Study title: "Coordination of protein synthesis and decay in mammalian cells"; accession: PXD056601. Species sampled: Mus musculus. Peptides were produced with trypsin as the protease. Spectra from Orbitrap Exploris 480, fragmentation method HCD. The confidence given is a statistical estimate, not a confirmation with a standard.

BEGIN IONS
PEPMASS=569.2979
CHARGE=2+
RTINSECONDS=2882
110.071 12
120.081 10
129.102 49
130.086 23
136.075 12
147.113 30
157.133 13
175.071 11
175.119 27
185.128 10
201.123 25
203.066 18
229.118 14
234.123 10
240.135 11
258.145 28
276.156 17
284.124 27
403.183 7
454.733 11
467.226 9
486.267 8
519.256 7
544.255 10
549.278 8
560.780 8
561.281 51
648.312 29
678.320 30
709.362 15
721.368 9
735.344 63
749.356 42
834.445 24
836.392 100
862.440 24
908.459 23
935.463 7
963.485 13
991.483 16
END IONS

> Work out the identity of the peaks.
y1 147.113
y2 276.156
b5 549.278
b6 678.320
b7 749.356
b8 862.440
b9 991.483
y1-H2O 129.102
y1-NH3 130.086
y2-H2O 258.145
y9-H2O 963.485
a8 834.445
p-NH3++ 560.780
imm(Y) 136.075

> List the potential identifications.
1. RASAYEALEK (prob. 0.99)
Probably mixed in: DSVTSSPGMTR, charge 2, m/z 569.26; its peaks: y1 175.119, b2 203.066, b4 403.183, y5 561.281, y6 648.312, y7 735.344, y8 836.392, y9 935.463